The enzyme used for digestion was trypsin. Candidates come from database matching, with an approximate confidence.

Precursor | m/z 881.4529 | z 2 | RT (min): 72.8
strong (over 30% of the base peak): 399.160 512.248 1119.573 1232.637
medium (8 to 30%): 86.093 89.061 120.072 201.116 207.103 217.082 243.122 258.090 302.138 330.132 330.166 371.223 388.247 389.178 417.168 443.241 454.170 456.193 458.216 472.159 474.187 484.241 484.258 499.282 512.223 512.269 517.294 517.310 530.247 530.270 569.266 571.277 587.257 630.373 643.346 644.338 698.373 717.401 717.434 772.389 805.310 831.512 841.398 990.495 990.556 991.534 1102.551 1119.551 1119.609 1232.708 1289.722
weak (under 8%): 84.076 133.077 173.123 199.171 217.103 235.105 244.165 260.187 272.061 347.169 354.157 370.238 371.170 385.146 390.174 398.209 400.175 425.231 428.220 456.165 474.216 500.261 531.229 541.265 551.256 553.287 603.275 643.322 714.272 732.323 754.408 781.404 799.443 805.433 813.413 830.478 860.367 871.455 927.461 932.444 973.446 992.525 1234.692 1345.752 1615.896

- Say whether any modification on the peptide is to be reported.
  Yes, modified as follows: cyclisation to pyroglutamate on the N-terminus and carbamidomethylation on C8.

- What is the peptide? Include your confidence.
  1. (-17.03)-QAFSLIEC(+57.02)LSLEQIK (near certain, 99%)

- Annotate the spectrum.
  {"517.294": "y4", "630.373": "y5", "717.401": "y6", "1119.573": "y9", "1232.637": "y10", "1345.752": "y11", "530.270": "b5", "643.346": "b6", "772.389": "b7", "371.223": "y3-17", "499.282": "y4-18", "1102.551": "y9-17", "781.404": "y13-18^2", "399.160": "b4-18", "512.248": "b5-18", "330.166": "internal-SLE"}

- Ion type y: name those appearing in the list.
  y4, y5, y6, y9, y10 and y11.